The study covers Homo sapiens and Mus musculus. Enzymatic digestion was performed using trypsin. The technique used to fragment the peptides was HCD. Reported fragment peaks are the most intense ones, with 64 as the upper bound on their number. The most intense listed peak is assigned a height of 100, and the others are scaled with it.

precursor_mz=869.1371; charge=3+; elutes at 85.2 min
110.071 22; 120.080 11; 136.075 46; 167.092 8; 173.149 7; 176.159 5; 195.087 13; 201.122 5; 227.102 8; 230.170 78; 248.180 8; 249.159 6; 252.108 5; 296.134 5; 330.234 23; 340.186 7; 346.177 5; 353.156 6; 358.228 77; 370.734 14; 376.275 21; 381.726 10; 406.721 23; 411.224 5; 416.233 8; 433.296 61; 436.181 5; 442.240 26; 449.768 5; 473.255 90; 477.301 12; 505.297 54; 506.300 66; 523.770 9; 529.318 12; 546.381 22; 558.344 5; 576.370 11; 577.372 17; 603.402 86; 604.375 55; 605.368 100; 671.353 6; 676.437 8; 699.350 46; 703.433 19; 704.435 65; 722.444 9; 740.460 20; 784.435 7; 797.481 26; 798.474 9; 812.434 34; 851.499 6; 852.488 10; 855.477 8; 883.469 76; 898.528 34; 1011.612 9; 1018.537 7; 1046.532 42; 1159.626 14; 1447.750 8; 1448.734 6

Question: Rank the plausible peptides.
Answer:
1) (+229.16)-QDPELAYISSNFITGHGIGK(+229.16) 0.99

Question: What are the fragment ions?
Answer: 473.255 b2; 603.402 y4; 230.170 intact tag; 358.228 b1; 883.469 b6; 433.296 y2; 136.075 immonium Y; 699.350 b4; 1046.532 b7; 898.528 y7; 812.434 b5; 797.481 y6; 330.234 a1; 546.381 y3; 110.071 immonium H; 376.275 y1; 740.460 y5; 370.734 y5++; 1159.626 b8; 195.087 internal GH; 120.080 immonium F; 1011.612 y8; 855.477 a6; 167.092 internal GH-CO; 227.102 internal PE; 784.435 a5; 340.186 internal PEL; 1018.537 a7; 671.353 a4; 353.156 internal TGHG; 449.768 y7++; 436.181 internal SSNF; 252.108 internal GHG; 411.224 internal PELA; 201.122 internal IS; 296.134 internal TGH